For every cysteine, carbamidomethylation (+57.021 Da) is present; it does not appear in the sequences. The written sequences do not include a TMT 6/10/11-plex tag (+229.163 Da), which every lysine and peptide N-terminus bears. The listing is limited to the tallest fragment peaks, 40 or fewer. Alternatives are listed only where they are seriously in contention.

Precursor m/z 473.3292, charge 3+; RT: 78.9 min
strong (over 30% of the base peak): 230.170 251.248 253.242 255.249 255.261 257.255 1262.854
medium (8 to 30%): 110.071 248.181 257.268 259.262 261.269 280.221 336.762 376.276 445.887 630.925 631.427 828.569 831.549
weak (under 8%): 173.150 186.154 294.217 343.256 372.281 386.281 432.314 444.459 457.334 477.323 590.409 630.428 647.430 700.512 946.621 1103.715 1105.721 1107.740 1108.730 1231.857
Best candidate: KLALSAK
Estimated confidence: tentative
Other contenders: KLLSAAK (speculative); LKAIASK (speculative)
Another sequence also explains some of the peaks.
Peak assignments (top candidate):
  230.170 whole tag
  294.217 b1^2
  376.276 y1
  386.281 b3^2
  647.430 y4
  700.512 b2
  831.549 y6

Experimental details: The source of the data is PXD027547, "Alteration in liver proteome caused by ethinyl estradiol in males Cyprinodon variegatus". The sample was taken from Cyprinodon variegatus. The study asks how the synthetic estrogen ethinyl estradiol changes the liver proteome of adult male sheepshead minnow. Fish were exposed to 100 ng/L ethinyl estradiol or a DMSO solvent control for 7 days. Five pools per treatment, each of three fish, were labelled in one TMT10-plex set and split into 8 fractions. Sample conditions: run type: fraction series; material: liver; sex: male; TMT mix: 5 ethinyl estradiol 100 ng/L pools and 5 solvent control (DMSO) pools; time: 7 days exposure. The digesting enzyme was trypsin. The data come from LTQ Orbitrap Elite.